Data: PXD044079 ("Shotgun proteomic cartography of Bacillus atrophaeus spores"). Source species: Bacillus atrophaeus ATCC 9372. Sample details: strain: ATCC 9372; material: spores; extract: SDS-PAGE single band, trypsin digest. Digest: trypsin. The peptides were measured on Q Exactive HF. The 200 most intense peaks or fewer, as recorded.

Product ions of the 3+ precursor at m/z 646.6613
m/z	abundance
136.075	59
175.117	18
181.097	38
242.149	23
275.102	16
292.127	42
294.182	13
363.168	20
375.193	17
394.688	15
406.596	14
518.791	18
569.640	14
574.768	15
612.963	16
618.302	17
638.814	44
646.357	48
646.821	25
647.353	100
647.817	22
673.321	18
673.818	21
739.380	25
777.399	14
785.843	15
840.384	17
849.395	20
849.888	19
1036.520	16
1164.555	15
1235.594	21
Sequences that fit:
1) YQAVIQAQEEQFKAER (0.90)
Modified residues: none
Elemental formula: C85H132N24O28
Matched intensity: 36%
Bond coverage: 6 of 15
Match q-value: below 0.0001
Precursor neutral mass: 1936.962 Da
Order not fixed by the main ion series: Y1-Q2, V4-Q6, Q8-K13, A14-E15
Explained peaks: 136.075 is imm. Y | 175.117 is y1 | 242.149 is internal-IQ | 275.102 is b2-NH3 | 292.127 is b2 | 363.168 is b3 | 375.193 is y3 | 618.302 is y10 2+ | 673.321 is y11-H2O 2+ | 673.818 is y11-NH3 2+ | 1164.555 is y9 | 1235.594 is y10